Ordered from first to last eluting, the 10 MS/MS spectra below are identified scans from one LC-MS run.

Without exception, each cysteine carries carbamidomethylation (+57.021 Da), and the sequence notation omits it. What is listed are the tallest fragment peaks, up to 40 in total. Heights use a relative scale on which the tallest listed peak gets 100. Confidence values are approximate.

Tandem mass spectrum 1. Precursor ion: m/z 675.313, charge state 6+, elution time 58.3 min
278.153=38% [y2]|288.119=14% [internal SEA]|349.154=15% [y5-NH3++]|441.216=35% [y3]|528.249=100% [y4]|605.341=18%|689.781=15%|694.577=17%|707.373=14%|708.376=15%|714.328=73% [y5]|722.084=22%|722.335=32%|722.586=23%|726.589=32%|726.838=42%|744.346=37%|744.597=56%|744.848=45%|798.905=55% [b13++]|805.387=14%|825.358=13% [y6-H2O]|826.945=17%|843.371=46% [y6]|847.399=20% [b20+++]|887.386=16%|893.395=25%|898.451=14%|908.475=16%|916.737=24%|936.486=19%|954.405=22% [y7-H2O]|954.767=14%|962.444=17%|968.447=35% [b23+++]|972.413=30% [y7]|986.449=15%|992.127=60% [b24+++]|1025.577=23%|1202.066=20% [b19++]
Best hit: IIDDDKHIVREFDYHDYLDHFSEAVEEWSYMK via the M+2 peak, strong
Modifications: none | Backbone bonds with an ion: 11 of 31

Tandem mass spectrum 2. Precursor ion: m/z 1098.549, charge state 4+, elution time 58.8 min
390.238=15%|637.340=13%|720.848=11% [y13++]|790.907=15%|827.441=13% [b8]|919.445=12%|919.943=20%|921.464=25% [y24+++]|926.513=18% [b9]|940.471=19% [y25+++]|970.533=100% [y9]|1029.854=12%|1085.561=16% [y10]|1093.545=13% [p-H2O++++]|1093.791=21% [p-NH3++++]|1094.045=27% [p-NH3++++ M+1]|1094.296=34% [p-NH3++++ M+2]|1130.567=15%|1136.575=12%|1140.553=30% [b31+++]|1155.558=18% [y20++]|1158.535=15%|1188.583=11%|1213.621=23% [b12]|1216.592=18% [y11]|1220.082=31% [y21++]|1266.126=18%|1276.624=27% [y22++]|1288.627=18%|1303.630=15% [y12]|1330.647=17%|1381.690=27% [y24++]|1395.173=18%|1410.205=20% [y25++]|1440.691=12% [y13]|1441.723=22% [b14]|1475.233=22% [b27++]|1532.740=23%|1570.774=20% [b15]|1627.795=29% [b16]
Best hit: LIGATAHYVTADLDEGPIIEQEIERVDHSMDPEQLTAVGR via the M+2 peak, strong
Modifications: none | Backbone bonds with an ion: 14 of 39

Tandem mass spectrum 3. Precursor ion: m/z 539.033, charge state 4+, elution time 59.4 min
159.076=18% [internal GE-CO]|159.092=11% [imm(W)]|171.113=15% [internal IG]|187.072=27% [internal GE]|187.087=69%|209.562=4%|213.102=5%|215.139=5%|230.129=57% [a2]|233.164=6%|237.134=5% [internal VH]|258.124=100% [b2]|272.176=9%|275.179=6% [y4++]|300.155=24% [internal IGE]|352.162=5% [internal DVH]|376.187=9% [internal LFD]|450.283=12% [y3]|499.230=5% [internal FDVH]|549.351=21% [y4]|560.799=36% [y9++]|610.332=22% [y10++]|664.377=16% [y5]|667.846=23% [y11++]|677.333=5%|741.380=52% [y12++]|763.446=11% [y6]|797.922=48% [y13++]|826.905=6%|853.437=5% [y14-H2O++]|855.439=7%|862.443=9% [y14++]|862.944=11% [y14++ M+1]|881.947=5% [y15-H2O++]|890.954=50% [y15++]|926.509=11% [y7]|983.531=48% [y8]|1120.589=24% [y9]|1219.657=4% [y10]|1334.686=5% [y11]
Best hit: AWIGELFDVHGYVDVFRK via the M+2 peak, very strong
Modifications: none | Backbone bonds with an ion: 14 of 17

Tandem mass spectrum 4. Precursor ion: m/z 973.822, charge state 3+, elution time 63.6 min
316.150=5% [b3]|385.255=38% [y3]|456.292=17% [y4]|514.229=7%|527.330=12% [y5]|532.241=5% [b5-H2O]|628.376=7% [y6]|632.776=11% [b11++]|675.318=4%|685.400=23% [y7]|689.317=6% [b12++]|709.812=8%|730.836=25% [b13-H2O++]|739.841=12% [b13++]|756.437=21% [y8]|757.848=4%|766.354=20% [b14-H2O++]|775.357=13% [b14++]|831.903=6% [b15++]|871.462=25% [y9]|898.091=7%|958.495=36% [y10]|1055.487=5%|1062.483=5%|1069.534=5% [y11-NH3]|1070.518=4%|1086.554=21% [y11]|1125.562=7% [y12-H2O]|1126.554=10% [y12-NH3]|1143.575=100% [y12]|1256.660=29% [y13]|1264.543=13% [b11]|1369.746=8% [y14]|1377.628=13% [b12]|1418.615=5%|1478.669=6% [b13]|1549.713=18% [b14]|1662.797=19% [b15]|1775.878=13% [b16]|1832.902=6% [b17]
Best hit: SDLSFDEARNEITALLGQSDAGTAAPLR via the M+1 peak, very strong
Modifications: none | Backbone bonds with an ion: 16 of 27

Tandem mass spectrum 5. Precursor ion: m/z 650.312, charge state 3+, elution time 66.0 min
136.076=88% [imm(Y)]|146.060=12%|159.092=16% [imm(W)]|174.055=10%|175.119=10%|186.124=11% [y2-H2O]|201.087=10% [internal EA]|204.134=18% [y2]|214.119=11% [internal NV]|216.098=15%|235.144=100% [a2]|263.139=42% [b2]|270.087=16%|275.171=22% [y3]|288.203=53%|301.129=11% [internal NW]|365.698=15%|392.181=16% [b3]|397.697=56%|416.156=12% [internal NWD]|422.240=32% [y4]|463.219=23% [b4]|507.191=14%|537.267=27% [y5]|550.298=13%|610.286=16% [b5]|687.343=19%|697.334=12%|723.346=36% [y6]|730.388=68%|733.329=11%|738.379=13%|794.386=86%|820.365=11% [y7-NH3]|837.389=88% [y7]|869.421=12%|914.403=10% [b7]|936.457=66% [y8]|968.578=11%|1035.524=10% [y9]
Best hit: YVEAFW(kyn)NVVNWDFAGK, strong
Modifications: oxidation to kynurenine on W6 | Backbone bonds with an ion: 12 of 15

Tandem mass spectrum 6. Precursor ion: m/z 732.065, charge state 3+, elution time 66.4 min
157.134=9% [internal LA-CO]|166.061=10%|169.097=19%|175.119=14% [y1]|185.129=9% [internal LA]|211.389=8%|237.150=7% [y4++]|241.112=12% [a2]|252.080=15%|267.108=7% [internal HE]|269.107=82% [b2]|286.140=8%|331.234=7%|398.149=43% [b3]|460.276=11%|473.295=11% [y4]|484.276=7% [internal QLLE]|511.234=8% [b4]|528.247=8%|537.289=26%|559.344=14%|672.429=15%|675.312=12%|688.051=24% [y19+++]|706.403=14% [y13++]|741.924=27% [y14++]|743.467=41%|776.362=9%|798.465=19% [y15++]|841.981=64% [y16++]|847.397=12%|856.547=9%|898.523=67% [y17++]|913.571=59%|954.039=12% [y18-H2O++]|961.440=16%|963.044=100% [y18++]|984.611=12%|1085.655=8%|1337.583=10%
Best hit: MHELSLAGGILQLLEDAARR via the M+1 peak, strong
Modifications: none | Backbone bonds with an ion: 9 of 19

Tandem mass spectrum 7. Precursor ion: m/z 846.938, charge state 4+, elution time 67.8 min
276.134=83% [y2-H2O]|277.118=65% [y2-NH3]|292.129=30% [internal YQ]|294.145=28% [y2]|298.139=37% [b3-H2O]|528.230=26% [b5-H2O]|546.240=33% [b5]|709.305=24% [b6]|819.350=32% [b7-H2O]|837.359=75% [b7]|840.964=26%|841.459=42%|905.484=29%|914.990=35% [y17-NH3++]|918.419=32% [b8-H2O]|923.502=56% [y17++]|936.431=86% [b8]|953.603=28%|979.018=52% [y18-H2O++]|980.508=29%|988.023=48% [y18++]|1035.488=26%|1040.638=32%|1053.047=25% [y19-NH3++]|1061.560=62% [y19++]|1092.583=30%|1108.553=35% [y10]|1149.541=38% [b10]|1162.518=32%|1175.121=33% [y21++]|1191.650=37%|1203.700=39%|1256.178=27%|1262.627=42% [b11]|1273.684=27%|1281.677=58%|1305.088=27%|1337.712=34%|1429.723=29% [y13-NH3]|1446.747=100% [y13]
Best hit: VSETEYQVVNLFETAVKPLQGAARPSQFQF via the M+1 peak, strong
Modifications: none | Backbone bonds with an ion: 12 of 29

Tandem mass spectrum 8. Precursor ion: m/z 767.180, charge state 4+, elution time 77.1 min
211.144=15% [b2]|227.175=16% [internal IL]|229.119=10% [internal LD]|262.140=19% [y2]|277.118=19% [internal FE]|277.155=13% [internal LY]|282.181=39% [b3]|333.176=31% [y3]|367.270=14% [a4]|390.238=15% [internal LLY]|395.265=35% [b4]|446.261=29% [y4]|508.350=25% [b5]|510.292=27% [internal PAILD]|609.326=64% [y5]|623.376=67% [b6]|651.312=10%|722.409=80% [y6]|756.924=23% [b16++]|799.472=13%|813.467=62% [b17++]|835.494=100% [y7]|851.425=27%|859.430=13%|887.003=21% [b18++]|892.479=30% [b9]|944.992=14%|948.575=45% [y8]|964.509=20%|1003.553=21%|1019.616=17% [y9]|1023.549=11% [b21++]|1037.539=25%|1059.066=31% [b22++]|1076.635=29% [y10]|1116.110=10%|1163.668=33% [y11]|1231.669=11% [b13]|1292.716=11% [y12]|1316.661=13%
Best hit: IPAILDPN(deam)GPGGKPLALFESGAILLYLADK via the M+1 peak, strong
Modifications: deamidation on N8 | Backbone bonds with an ion: 20 of 29

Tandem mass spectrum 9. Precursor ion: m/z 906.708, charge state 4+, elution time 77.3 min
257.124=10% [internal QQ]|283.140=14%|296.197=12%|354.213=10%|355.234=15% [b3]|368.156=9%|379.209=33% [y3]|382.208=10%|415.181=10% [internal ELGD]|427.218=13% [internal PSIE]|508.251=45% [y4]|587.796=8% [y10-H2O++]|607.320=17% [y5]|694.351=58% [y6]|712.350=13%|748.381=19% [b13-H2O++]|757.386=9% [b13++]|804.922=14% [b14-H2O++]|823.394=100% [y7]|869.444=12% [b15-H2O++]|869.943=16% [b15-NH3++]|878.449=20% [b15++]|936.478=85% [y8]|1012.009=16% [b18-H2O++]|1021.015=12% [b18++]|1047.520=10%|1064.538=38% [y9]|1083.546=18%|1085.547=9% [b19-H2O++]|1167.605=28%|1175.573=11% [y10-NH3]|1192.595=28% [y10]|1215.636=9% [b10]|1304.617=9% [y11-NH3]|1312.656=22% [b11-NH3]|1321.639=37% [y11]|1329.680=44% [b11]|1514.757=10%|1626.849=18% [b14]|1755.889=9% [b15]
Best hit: QILLFEARDENPSIELGDFIEQQIESVEFGR via the M+2 peak, very strong
Modifications: none | Backbone bonds with an ion: 16 of 30

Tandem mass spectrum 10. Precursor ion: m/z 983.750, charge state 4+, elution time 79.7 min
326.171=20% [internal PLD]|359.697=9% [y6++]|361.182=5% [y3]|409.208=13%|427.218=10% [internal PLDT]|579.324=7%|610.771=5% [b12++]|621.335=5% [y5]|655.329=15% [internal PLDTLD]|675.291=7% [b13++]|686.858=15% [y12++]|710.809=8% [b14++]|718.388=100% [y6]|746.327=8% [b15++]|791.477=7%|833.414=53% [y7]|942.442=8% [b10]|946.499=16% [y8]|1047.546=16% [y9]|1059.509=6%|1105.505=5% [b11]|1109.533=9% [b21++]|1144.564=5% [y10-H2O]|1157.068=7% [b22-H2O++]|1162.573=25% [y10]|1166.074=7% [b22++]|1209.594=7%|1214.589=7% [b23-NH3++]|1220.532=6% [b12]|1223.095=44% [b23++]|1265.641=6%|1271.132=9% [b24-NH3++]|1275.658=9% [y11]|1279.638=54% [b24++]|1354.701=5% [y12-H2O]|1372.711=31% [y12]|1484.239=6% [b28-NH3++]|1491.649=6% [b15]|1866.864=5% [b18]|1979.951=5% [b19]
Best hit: LSFGHGSANAYDEAAYLVLHTLNLPLDTLDPFLDAR via the M+2 peak, very strong
Modifications: none | Backbone bonds with an ion: 20 of 35

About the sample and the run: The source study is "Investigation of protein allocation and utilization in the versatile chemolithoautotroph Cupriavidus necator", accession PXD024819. Derived from Cupriavidus necator H16. Recorded for this sample: strain: H16 (DSM 428); genome: GCA_000009285.2; material: whole cells; setting: chemostat steady state; medium: minimal medium, ammonium limitation (fructose carbon source); dilution rate: 0.20 per hour. Cleaved with trypsin. Fragment spectra were generated by HCD and measured on Q Exactive HF.